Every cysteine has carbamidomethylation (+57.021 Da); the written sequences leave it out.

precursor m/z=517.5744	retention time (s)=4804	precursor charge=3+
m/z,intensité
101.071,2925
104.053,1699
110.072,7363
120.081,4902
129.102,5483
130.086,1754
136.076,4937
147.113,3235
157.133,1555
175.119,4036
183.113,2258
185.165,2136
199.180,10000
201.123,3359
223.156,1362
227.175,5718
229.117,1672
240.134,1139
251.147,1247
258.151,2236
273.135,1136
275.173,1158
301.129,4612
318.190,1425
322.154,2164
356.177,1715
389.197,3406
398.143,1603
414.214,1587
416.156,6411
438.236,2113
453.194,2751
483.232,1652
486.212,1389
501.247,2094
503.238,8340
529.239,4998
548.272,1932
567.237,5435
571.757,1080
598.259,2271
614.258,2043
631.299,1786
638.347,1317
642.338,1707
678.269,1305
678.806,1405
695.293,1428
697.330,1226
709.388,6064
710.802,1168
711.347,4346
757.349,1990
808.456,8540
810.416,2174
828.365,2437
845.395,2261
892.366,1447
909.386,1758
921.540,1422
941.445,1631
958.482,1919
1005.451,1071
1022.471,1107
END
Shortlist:
  LDYHIS(fo)VQNMM(ox)R | 80%
  LDYHIS(fo)VQNM(ox)MR | 10%
The doubt is over which residue is modified.
Protein: ATP synthase peripheral stalk subunit b, mitochondrial (Atp5pb, Q9CQQ7); Location: 197-208; Protein's organism: Mus musculus; Neutral mass: 1549.701 Da
Fragment annotation under the best match:
- 101.071: imm Q
- 104.053: imm M
- 110.072: imm H
- 136.076: imm Y
- 175.119: y1
- 201.123: a2
- 229.117: b2
- 322.154: y2
- 389.197: y3-64
- 414.214: internal YHI
- 416.156: internal DYH
- 453.194: y3
- 501.247: a4
- 503.238: y4-64
- 529.239: b4
- 567.237: y4
- 571.757: y9-17^2
- 631.299: y5-64
- 678.269: y5-17
- 695.293: y5
- 710.802: y11-17^2
- 757.349: b6
- 845.395: y7-64
- 892.366: y7-17
- 909.386: y7
- 1005.451: y8-17
- 1022.471: y8

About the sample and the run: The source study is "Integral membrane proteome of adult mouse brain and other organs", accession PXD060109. The sample was obtained from Mus musculus. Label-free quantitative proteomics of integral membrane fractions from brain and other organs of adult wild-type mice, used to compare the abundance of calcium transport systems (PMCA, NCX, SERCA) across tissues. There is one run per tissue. Experimental condition: genotype: wild type; material: heart; extract: integral membrane fraction (carbonate-extracted); time: adult. The peptides result from digestion with trypsin.